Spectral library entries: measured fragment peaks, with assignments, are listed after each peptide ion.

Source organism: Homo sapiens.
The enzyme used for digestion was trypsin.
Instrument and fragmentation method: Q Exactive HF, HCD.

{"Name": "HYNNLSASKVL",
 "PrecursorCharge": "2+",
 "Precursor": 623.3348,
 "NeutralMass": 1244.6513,
 "peaks": [[120.081, 6], [129.102, 100], [136.076, 7, "imm. Y"], [138.066, 3], [153.078, 4], [159.077, 2], [171.113, 3], [177.065, 3], [183.149, 6], [186.088, 3], [198.124, 6], [207.113, 3], [215.139, 3], [216.134, 28], [223.155, 3], [228.114, 3], [229.093, 2], [231.171, 6, "y2"], [245.113, 3], [251.151, 9], [263.146, 4], [269.160, 3], [273.135, 20, "a2"], [295.093, 6], [296.100, 6], [297.192, 2], [301.130, 23, "b2"], [303.044, 6], [310.118, 2], [311.120, 3], [342.177, 3, "int(NNL)"], [356.166, 2, "b6-H2O^2"], [359.265, 4, "y3"], [395.203, 3], [397.161, 7, "b3-H2O"], [419.141, 2], [419.172, 30], [473.271, 2, "y9^2"], [480.291, 3], [490.278, 5], [499.246, 2, "b9-H2O^2"], [508.289, 7], [529.215, 7, "b4"], [548.781, 4, "b10-H2O^2"], [557.784, 3, "b10^2"], [614.302, 4, "a5"], [642.300, 12, "b5"], [708.427, 2], [711.321, 7, "b6-H2O"], [729.330, 6, "b6"], [782.358, 8, "b7-H2O"], [796.432, 5], [797.418, 3], [800.369, 10, "b7"], [814.441, 5], [852.369, 2], [859.400, 3, "a8"], [869.394, 11, "b8-H2O"], [870.386, 3], [887.399, 21, "b8"], [904.425, 2], [959.496, 4], [977.505, 4], [1015.501, 7, "b9"]]}
Reliability: secure